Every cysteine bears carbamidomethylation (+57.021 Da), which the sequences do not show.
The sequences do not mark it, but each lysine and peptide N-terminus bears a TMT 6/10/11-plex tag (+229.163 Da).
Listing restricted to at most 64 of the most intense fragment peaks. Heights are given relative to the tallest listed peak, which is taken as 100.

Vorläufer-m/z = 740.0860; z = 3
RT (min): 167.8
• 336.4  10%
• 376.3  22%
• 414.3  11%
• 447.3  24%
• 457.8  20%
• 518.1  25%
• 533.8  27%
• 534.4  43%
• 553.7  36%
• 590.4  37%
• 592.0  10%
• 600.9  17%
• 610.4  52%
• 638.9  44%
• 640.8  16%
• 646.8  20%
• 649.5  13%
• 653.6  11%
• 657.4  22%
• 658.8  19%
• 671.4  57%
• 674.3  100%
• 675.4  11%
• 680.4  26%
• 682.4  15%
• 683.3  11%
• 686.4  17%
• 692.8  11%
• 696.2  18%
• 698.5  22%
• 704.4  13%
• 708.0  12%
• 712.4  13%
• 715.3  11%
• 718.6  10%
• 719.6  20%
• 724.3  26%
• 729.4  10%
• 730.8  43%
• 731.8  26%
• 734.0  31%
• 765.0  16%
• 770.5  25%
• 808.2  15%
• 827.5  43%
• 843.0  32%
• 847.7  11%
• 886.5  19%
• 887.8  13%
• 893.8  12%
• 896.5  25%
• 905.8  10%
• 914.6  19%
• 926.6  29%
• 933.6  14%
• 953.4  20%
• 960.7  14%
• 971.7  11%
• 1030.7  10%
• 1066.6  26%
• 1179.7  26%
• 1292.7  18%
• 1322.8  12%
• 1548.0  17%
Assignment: TFSDTDGLLIVGVHSAK
Conf.: 0.99
Molecular formula: C94[13C]8H166N22[15N]2O30; Intensity explained: 44%; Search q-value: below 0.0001; From protein: NHL repeat containing 2 (Nhlrc2, A0ABK0M4I3); Protein positions: 106-122; Measured neutral mass: 2217.236 Da; Order not shown by the fragments: T1-D4
Explained peaks: 671.4 [y4], 534.4 [y3], 827.5 [y6], 590.4 [b9++], 843.0 [b14++], 734.0 [precursor-H2O+++], 926.6 [y7], 533.8 [b8++], 1066.6 [b8], 1179.7 [b9], 680.4 [b4], 896.5 [b6], 770.5 [y5], 447.3 [y2], 376.3 [y1], 719.6 [y12++], 953.4 [b7], 646.8 [b10++], 886.5 [b15++], 1292.7 [b10], 1548.0 [b13], 1322.8 [y11], 414.3 [y6++], 336.4 [y4++]

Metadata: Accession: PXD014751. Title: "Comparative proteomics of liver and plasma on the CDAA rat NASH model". The specimen is from Rattus norvegicus. Recorded for this sample: strain: Han Wistar (RjHan:WI); time: 12 weeks on diet; diet: CDAA and CSAA animals mixed in one TMT plex. Proteins were cut into peptides with trypsin. These are CID spectra acquired on Orbitrap Fusion Lumos. Fragment masses are of low resolution, good to about 0.5 m/z.